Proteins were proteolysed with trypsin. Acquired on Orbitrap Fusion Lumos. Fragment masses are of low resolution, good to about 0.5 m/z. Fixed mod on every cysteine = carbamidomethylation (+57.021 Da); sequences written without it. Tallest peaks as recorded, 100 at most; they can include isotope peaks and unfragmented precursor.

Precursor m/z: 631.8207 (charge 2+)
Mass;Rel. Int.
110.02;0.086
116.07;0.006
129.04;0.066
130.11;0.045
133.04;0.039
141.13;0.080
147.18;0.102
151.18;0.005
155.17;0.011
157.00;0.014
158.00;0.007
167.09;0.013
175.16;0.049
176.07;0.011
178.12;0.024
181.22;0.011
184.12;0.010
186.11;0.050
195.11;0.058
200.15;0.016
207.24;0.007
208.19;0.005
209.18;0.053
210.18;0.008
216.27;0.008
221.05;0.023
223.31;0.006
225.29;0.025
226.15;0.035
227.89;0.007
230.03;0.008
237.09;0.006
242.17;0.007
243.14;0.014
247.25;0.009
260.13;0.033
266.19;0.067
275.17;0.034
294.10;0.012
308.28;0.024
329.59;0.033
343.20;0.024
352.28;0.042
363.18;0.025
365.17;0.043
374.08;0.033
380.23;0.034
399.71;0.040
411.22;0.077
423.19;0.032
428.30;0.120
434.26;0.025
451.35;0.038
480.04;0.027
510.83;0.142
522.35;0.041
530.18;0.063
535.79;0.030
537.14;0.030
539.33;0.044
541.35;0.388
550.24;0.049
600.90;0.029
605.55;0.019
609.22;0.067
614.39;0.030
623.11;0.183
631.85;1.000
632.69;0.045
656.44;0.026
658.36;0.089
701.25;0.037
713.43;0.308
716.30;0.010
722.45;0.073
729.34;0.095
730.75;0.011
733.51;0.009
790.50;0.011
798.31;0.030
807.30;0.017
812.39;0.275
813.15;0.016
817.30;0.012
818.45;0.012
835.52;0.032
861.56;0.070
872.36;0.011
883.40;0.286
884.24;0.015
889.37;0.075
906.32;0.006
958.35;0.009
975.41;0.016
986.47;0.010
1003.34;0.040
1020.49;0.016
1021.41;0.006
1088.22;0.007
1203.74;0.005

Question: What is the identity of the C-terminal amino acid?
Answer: K, that is, lysine.

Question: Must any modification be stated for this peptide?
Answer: No.

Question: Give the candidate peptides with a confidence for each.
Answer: RLMEQACNIK (confident)

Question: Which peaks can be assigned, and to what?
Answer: {"147.18": "y1", "243.14": "y2-NH3", "260.13": "y2", "365.17": "b6++", "374.08": "y3", "530.18": "b4", "623.11": "precursor-H2O++", "658.36": "b5", "716.30": "y6-NH3", "729.34": "b6", "733.51": "y6", "872.36": "b7-NH3", "889.37": "b7", "986.47": "b8-NH3", "1003.34": "b8"}

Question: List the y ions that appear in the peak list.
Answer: y1, y2, y3 and y6.